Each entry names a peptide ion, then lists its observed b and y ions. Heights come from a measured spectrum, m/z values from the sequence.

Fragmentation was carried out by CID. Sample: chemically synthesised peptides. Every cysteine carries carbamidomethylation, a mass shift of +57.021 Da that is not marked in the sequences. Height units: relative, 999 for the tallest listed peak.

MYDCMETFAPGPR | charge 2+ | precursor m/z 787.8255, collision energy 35
272.172	12	y2
295.111	29	b2
329.193	26	y3
373.203	5	y7²⁺
410.138	43	b3
426.246	999	y4
497.283	738	y5
503.245	2	y9²⁺
570.169	41	b4
583.260	4	y10²⁺
640.774	27	y11²⁺
644.352	234	y6
701.209	91	b5
722.305	39	y12²⁺
745.399	289	y7
830.252	123	b6
874.442	256	y8
931.299	99	b7
1005.482	115	y9
1078.368	356	b8
1149.405	561	b9
1165.513	103	y10
1246.458	21	b10
1280.540	192	y11
1303.479	15	b11
1400.532	5	b12
1443.603	11	y12

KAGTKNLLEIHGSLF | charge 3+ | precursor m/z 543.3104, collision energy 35
166.086	105	y1
200.139	10	b2
257.161	2	b3
279.170	76	y2
280.645	1	y5²⁺
300.677	4	b6²⁺
357.219	28	b7²⁺
358.208	10	b4
366.202	4	y3
401.708	4	y7²⁺
413.761	83	b8²⁺
423.224	13	y4
458.250	25	y8²⁺
478.282	30	b9²⁺
486.303	45	b5
514.792	23	y9²⁺
534.824	83	b10²⁺
560.283	38	y5
600.346	8	b6
603.354	102	b11²⁺
631.864	25	b12²⁺
673.367	56	y6
675.380	211	b13²⁺
686.385	11	y12²⁺
713.430	26	b7
714.896	164	y13²⁺
731.922	999	b14²⁺
750.414	338	y14²⁺
802.409	109	y7
826.515	8	b8
915.493	57	y8
955.557	9	b9
1028.578	12	y9
1068.641	5	b10
1142.620	2	y10
1205.700	2	b11

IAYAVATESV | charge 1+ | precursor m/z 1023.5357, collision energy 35
334.161	15	y3
419.229	25	b4
435.209	12	y4
506.246	46	y5
518.297	159	b5
589.334	335	b6
605.314	60	y6
676.351	77	y7
690.382	149	b7
819.425	999	b8
839.415	77	y8
906.457	899	b9
910.452	32	y9

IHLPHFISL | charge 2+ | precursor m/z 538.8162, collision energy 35
219.134	78	y2
231.147	24	b4²⁺
251.150	174	b2
299.677	14	b5²⁺
332.218	34	y3
357.203	3	y6²⁺
364.234	118	b3
373.211	164	b6²⁺
429.753	321	b7²⁺
461.287	99	b4
473.269	793	b8²⁺
479.286	50	y4
482.274	999	y8²⁺
598.346	82	b5
616.345	30	y5
713.398	90	y6
745.414	55	b6
826.482	180	y7
858.498	119	b7
945.531	65	b8
963.541	21	y8

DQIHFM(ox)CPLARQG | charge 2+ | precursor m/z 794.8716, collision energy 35
244.093	88	b2
321.190	10	y6²⁺
357.177	70	b3
360.199	168	y3
401.205	46	y7²⁺
431.236	271	y4
494.236	273	b4
523.215	46	b8²⁺
544.320	76	y5
548.257	84	y9²⁺
579.757	114	b9²⁺
615.276	80	b10²⁺
616.787	999	y10²⁺
641.304	732	b5
641.373	732	y6
673.329	447	y11²⁺
693.326	387	b11²⁺
737.358	819	y12²⁺
757.356	898	b12²⁺
788.340	48	b6
801.404	314	y7
948.370	538	b7
948.439	538	y8
1045.423	39	b8
1095.507	649	y9
1158.507	126	b9
1229.544	138	b10
1232.566	261	y10
1345.650	39	y11
1385.645	74	b11
1513.704	5	b12

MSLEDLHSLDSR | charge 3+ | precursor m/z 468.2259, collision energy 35
175.119	11	y1
189.093	1	y3²⁺
219.080	76	b2
262.151	211	y2
289.151	3	y5²⁺
332.164	14	b3
357.680	26	y6²⁺
377.178	37	y3
414.222	220	y7²⁺
457.208	42	b8²⁺
461.206	5	b4
471.736	10	y8²⁺
490.262	10	y4
536.257	106	y9²⁺
571.263	164	b10²⁺
576.233	85	b5
577.294	73	y5
592.799	652	y10²⁺
614.779	9	b11²⁺
636.315	999	y11²⁺
689.317	10	b6
714.353	12	y6
826.376	1	b7
827.437	4	y7
913.408	1	b8
942.464	3	y8
1026.492	1	b9
1071.506	1	y9

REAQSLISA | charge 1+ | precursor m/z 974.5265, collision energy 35
286.151	93	b2
357.188	77	b3
485.247	181	b4
490.287	4	y5
572.279	247	b5
618.346	37	y6
685.363	367	b6
689.383	6	y7
798.447	693	b7
818.425	15	y8
885.479	999	b8

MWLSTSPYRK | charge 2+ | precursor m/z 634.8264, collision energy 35
303.214	31	y2
318.127	633	b2
376.208	53	y6²⁺
419.725	36	y7²⁺
431.211	239	b3
466.277	37	y3
476.267	385	y8²⁺
518.243	131	b4
561.774	105	b9²⁺
563.330	477	y4
569.306	370	y9²⁺
619.291	168	b5
650.362	358	y5
706.323	26	b6
751.410	376	y6
803.376	73	b7
838.442	999	y7
951.526	958	y8
966.439	22	b8
1122.540	124	b9
1137.605	39	y9

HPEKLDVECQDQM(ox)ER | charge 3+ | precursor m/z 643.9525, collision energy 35
226.102	7	y3²⁺
235.119	83	b2
290.131	19	y4²⁺
303.174	5	b5²⁺
304.162	33	y2
360.687	24	b6²⁺
364.162	26	b3
410.222	26	b7²⁺
411.674	13	y6²⁺
451.197	80	y3
474.743	40	b8²⁺
491.689	146	y7²⁺
554.758	87	b9²⁺
556.211	48	y8²⁺
579.255	251	y4
605.341	93	b5
605.745	93	y9²⁺
618.788	61	b10²⁺
676.301	218	b11²⁺
694.282	311	y5
719.800	6	y11²⁺
720.367	66	b6
740.330	40	b12²⁺
783.848	40	y12²⁺
813.848	27	b13²⁺
819.436	55	b7
822.341	166	y6
848.369	145	y13²⁺
878.369	56	b14²⁺
896.896	999	y14²⁺
948.479	56	b8
982.372	189	y7
1108.509	11	b9
1111.414	71	y8
1210.483	13	y9
1236.568	1	b10
1325.510	15	y10
1351.595	3	b11
1438.594	5	y11
1479.653	3	b12

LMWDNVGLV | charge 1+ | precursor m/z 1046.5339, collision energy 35
387.260	6	y4
431.211	14	b3
501.303	49	y5
546.238	62	b4
616.330	35	y6
660.281	79	b5
759.349	730	b6
802.409	162	y7
816.371	163	b7
929.455	999	b8
933.450	6	y8

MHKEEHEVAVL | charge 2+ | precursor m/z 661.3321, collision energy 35
231.170	18	y2
269.107	115	b2
302.207	22	y3
328.147	6	b5²⁺
334.192	2	y6²⁺
397.202	20	b3
401.276	29	y4
461.198	23	b7²⁺
463.235	12	y8²⁺
510.732	57	b8²⁺
526.244	27	b4
527.282	18	y9²⁺
530.318	120	y5
546.251	440	b9²⁺
595.785	999	b10²⁺
595.812	999	y10²⁺
655.287	15	b5
667.377	8	y6
792.346	33	b6
796.420	15	y7
921.388	45	b7
925.463	28	y8
1020.457	96	b8
1053.557	92	y9
1091.494	53	b9
1190.562	10	b10
1190.616	10	y10

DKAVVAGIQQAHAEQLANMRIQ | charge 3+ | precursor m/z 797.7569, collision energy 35
244.129	19	b2
257.155	2	b5²⁺
260.160	4	y2
274.155	1	y4²⁺
315.166	37	b3
321.184	1	b7²⁺
331.176	1	y5²⁺
414.235	89	b4
416.262	31	y3
423.237	2	y7²⁺
487.266	3	y8²⁺
513.303	82	b5
541.304	5	b11²⁺
547.302	35	y4
584.340	90	b6
587.306	8	y10²⁺
609.833	38	b12²⁺
641.362	21	b7
645.352	38	b13²⁺
655.835	41	y11²⁺
661.345	89	y5
691.354	32	y12²⁺
709.873	53	b14²⁺
732.382	130	y6
754.446	63	b8
755.383	55	y13²⁺
773.902	52	b15²⁺
819.412	56	y14²⁺
830.444	88	b16²⁺
845.466	65	y7
865.963	41	b17²⁺
875.954	46	y15²⁺
882.504	22	b9
904.465	606	y16²⁺
922.984	40	b18²⁺
939.984	789	y17²⁺
973.525	73	y8
988.505	37	b19²⁺
989.518	999	y18²⁺
1010.563	18	b10
1039.052	561	y19²⁺
1066.555	90	b20²⁺
1074.571	644	y20²⁺
1081.600	20	b11
1102.567	63	y9
1123.097	136	b21²⁺
1138.618	4	y21²⁺
1173.604	72	y10
1218.659	12	b12
1289.696	2	b13
1310.663	38	y11
1381.700	14	y12
1418.739	3	b14
1509.759	5	y13
1546.797	1	b15
1637.818	4	y14
1659.881	1	b16
1807.923	1	y16
1878.960	1	y17

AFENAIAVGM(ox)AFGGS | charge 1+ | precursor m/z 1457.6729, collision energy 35
438.198	7	y5
462.198	31	b4
533.235	36	b5
585.234	27	y6
642.255	261	y7
646.320	69	b6
717.357	106	b7
741.324	428	y8
812.361	909	y9
816.425	663	b8
873.446	122	b9
925.445	194	y10
996.482	80	y11
1020.482	378	b10
1091.519	594	b11
1110.525	99	y12
1238.587	999	b12
1239.567	200	y13
1295.609	428	b13
1352.630	791	b14
1386.636	23	y14